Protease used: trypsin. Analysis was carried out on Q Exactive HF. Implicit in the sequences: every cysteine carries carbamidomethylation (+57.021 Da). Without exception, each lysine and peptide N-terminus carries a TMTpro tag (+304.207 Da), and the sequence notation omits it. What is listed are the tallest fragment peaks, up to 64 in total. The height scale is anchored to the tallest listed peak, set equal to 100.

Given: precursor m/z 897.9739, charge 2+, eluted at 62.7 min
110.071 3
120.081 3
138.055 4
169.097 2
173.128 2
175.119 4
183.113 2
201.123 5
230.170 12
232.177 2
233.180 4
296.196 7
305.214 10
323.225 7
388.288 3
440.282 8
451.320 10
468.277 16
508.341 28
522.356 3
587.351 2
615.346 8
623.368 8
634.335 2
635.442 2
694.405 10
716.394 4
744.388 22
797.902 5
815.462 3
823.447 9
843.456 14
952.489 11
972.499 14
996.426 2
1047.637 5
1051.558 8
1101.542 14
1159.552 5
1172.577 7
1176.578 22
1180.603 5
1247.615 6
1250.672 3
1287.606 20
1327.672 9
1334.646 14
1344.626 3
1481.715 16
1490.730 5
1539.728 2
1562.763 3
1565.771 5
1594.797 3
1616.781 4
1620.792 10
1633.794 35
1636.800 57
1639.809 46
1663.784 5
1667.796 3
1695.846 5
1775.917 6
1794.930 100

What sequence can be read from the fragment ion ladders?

The precursor has m/z 897.9739 and charge 2+, which gives a neutral mass of 1793.933 Da.

The y series is read from the C-terminus and starts from water plus a proton (19.018):
y1 451.320: +432.302 = K(+304.21)
y2 508.341: +57.021 = G
y3 623.368: +115.027 = D
y4 694.405: +71.037 = A
y5 823.447: +129.042 = E
y6 952.489: +129.042 = E
y7 1051.558: +99.069 = V
y8 1180.603: +129.045 = E
y9 1327.672: +147.069 = F
From the final y ion to the whole peptide (MH+): 467.27 = Y with the terminal +304.21

From a start of one proton (1.007), the b ions read from the N-terminal end:
b1 468.277: +467.270 = Y with the terminal +304.21
b2 615.346: +147.069 = F
b3 744.388: +129.042 = E
b4 843.456: +99.068 = V
b5 972.499: +129.043 = E
b6 1101.542: +129.043 = E
b7 1172.577: +71.035 = A
b8 1287.606: +115.029 = D
b9 1344.626: +57.020 = G
Gap from the last b ion to MH+ - H2O: 432.30 = K(+304.21)

It matches YFEVEEADGK, which is 1793.933 Da by calculation.

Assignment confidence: high
What each peak is:
- 1794.93: precursor
- 508.34: y2
- 744.39: b3
- 1287.61: b8
- 468.28: b1
- 1101.54: b6
- 843.46: b4
- 972.50: b5
- 952.49: y6
- 305.21: cleaved tag
- 451.32: y1
- 694.41: y4
- 1327.67: y9
- 823.45: y5
- 615.35: b2
- 623.37: y3
- 1051.56: y7
- 440.28: a1
- 1172.58: b7
- 1180.60: y8
- 716.39: a3
- 120.08: imm F
- 815.46: a4
- 1344.63: b9
- 587.35: a2